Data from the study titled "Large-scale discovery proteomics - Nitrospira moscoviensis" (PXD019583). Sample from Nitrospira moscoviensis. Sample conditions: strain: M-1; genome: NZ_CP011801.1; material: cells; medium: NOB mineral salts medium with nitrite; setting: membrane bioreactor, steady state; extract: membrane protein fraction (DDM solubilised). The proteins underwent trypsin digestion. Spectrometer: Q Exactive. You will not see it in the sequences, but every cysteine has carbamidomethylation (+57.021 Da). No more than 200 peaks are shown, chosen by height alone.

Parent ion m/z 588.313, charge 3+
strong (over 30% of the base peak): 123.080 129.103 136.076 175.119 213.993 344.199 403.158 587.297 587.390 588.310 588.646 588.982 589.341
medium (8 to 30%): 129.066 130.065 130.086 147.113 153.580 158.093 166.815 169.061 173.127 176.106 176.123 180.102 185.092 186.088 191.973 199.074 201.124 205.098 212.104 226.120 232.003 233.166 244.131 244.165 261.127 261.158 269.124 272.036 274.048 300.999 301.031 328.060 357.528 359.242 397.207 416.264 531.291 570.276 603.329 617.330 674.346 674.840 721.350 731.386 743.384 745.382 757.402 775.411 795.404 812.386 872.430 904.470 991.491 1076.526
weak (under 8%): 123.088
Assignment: FIRGEATVSDRDLQR
How sure: secure, 99%
Mods: none; Formula: C74H123N25O25; Theoretical neutral mass: 1761.9122 Da; Intensity explained: 36%; Cleavages seen: 7 of 14; From protein: Putative 2-deoxycytidine 5-triphosphate deaminase (NITMOv2_4080, A0A0K2GHY9); Protein positions: 171-185; Measured neutral mass: 1761.917 Da
Peak assignments:
y1	175.119
y3	416.264
y4	531.291
y5^2	344.199
b2	261.158
b5	603.329
b7	775.411
b10	1076.526
b12^2	674.346
y1-NH3	158.093
y7-NH3	872.430
y13-NH3^2	743.384
b7-H2O	757.402
a2	233.166
precursor^3	588.310
y1 13C	176.123
precursor^3 13C	588.646
precursor^3 13C2	588.982